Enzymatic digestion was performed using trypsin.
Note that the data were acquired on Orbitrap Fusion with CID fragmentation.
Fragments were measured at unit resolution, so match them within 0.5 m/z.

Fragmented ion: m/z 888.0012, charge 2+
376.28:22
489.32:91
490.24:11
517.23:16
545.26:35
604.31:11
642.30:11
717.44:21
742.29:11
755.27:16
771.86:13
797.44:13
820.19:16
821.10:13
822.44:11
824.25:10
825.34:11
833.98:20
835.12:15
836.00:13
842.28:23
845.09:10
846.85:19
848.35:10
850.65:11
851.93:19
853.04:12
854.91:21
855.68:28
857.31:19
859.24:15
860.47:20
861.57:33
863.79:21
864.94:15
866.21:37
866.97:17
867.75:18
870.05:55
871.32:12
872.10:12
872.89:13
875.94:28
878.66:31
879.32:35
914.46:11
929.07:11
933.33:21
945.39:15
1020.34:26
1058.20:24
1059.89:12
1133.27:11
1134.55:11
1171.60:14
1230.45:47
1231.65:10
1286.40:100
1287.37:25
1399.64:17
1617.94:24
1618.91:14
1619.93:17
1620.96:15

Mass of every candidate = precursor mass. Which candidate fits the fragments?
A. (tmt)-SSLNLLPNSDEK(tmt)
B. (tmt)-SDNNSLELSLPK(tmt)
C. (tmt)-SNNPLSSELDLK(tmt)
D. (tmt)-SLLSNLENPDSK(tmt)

Option: C; peptide: (tmt)-SNNPLSSELDLK(tmt). For the b and y ions, the match counts are 5 for A, 3 for B, 18 for C and 3 for D.

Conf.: 0.99
Peak assignments:
376.28  y1
489.32  y2
604.31  y3
717.44  y4
933.33  y6
1020.34  y7
1133.27  y8
1230.45  y9
545.26  b3
642.30  b4
755.27  b5
842.28  b6
1058.20  b8
1171.60  b9
1286.40  b10
1399.64  b11
824.25  b6-H2O
825.34  b6-NH3
517.23  a3
879.32  precursor-H2O++
490.24  y2 isotope
1231.65  y9 isotope
1287.37  b10 isotope